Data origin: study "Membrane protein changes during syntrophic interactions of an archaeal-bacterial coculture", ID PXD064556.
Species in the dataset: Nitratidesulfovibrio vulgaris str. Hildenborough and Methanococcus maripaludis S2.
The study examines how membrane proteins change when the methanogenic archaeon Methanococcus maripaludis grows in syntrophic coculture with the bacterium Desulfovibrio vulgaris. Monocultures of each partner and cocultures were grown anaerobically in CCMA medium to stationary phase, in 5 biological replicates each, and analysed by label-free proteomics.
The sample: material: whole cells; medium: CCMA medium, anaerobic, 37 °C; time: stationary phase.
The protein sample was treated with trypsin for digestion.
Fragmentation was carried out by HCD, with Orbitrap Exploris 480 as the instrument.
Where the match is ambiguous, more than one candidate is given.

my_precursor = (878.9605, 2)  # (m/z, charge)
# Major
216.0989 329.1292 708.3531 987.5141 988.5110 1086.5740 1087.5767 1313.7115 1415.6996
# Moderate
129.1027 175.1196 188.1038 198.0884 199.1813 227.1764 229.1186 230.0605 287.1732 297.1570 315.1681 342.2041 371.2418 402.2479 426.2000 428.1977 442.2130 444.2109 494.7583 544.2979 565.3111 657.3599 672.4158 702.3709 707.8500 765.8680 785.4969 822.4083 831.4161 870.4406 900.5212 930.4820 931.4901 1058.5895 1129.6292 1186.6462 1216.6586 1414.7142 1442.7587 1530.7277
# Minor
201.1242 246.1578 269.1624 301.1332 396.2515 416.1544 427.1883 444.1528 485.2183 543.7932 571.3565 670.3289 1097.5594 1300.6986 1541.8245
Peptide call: NTVEPSAASDITSLPVR, 99%
Calculated mass: 1755.9003 Da | Error: +3.5 ppm | Intensity explained: 36% | Cleavages seen: 11 of 16 | Source protein: ParB family protein (DVU_3360, Q725R4) | Protein's organism: Nitratidesulfovibrio vulgaris
Labelled peaks:
175.1196  y1
371.2418  y3
571.3565  y5
785.4969  y7
900.5212  y8
1058.5895  y10
1129.6292  y11
565.3111  y11(2+)
1216.6586  y12
1313.7115  y13
657.3599  y13(2+)
1442.7587  y14
1541.8245  y15
216.0989  b2
315.1681  b3
444.2109  b4
198.0884  b2-H2O
297.1570  b3-H2O
426.2000  b4-H2O
427.1883  b4-NH3
188.1038  a2
287.1732  a3
870.4406  p-NH3(2+)